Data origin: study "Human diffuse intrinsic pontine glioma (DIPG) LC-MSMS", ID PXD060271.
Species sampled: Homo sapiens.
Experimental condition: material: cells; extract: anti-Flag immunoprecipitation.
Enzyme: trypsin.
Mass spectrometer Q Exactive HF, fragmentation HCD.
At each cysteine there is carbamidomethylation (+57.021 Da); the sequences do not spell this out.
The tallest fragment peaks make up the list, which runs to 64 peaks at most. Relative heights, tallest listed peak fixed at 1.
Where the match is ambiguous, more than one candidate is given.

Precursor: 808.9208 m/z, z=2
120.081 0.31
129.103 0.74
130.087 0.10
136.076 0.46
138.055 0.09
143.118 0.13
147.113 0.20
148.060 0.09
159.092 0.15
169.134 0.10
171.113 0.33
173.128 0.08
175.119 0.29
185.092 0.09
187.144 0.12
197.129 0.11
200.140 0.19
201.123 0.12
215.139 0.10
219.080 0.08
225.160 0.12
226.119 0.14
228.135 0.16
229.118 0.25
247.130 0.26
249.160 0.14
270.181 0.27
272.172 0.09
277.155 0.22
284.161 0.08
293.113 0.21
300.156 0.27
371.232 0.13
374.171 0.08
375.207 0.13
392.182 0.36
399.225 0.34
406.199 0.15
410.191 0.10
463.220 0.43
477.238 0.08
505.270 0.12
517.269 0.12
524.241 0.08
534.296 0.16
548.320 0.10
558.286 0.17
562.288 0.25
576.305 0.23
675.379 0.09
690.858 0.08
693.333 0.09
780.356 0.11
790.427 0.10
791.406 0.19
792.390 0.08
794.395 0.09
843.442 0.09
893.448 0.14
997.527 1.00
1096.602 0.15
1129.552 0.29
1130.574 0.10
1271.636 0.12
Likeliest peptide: IKEETEIIEGEVVE, 0.75; alternatively another sequence or form, 0.25
Fragment assignments: 148.060 is y1 | 225.160 is b2-NH3 | 229.118 is y2-H2O | 247.130 is y2 | 371.232 is b3 | 843.442 is b7 | 1271.636 is b11